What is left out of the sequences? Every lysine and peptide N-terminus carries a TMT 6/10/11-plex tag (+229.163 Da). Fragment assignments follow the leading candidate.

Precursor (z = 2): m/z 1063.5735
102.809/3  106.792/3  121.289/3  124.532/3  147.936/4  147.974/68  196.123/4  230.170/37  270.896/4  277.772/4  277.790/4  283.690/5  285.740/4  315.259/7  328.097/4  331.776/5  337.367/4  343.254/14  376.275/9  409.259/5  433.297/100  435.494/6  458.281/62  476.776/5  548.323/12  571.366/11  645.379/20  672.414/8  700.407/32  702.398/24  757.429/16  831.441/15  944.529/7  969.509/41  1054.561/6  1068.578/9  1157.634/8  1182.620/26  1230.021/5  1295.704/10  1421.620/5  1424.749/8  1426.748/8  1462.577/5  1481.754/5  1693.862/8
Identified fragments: 230.17 [tag ion]; 315.26 [a1]; 343.25 [b1]; 376.28 [y1]; 433.30 [y2]; 458.28 [b2]; 548.32 [y3]; 571.37 [b3]; 645.38 [y4]; 672.41 [a4]; 700.41 [b4]; 702.40 [y5]; 757.43 [b5]; 831.44 [y6]; 944.53 [y7]; 969.51 [b7]; 1054.56 [precursor-H2O 2+]; 1068.58 [b8]; 1157.63 [y9]; 1182.62 [b9]; 1295.70 [b10]; 1424.75 [b11]; 1426.75 [y12]; 1693.86 [b14]
Candidate peptides:
* LDIEGPDVNIEGPDGK | 0.99
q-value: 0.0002; Stretches of unproven order: P6-D7

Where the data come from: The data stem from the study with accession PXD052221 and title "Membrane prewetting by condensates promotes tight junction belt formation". Sampled organism(s): Canis lupus familiaris. Conditions of this sample: strain: MDCK-II. Digested with trypsin. Measurements were performed with Orbitrap Fusion Lumos as the instrument.